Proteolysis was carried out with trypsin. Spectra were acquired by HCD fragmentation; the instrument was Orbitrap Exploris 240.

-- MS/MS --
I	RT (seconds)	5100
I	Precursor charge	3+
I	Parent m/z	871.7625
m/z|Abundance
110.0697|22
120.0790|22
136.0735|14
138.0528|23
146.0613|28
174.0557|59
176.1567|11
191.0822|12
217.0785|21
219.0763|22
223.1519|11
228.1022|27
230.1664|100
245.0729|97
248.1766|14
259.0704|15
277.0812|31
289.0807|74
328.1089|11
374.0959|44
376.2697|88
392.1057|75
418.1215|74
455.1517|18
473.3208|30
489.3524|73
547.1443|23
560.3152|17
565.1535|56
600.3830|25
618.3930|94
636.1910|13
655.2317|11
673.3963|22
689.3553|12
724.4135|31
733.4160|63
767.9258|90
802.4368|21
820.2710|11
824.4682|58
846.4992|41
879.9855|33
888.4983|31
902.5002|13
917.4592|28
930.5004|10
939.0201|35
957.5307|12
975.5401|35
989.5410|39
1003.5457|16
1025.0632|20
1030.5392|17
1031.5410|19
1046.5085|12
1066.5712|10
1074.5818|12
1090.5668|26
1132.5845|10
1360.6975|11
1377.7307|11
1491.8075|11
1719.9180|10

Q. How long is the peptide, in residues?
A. A total of 18 residues.

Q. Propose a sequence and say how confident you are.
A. {"(+42.01)-MDEM(+15.99)ATTQISK(+229.16)DELDELK(+229.16)": 0.99}

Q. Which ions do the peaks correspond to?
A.
  376.27 y1
  489.35 y2
  618.39 y3
  733.42 y4
  846.50 y5
  975.54 y6
  1090.57 y7
  724.41 y8^2
  767.93 y9^2
  824.47 y10^2
  888.50 y11^2
  939.02 y12^2
  989.54 y13^2
  1025.06 y14^2
  174.06 b1
  289.08 b2
  418.12 b3
  565.15 b4
  636.19 b5
  600.38 y3-H2O
  957.53 y6-H2O
  879.99 y11-NH3^2
  930.50 y12-NH3^2
  547.14 b4-H2O
  820.27 b7-H2O
  146.06 a1
  191.08 internal-M(+15.99)A-CO
  217.08 internal-DE-CO
  219.08 internal-M(+15.99)A
  245.07 internal-DE
  259.07 internal-EM(+15.99)-H2O
  277.08 internal-EM(+15.99)
  374.10 internal-DEM(+15.99)-H2O
  392.11 internal-DEM(+15.99)
  560.32 internal-SK(+229.16)D
  673.40 internal-ISK(+229.16)D
  689.36 internal-SK(+229.16)DE
  230.17 tag ion

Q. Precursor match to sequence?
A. The m/z should be 871.7728 in theory, so the error is -11.9 ppm.

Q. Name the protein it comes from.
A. Plastin-3 (Pls3, Q99K51), residues 1 to 18.

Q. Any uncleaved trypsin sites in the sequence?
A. The number of missed sites is 1: after K11.

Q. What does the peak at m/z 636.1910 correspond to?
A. m/z 636.1910 corresponds to b5, i.e. the first 5 residues (MDEMA), charge 1+.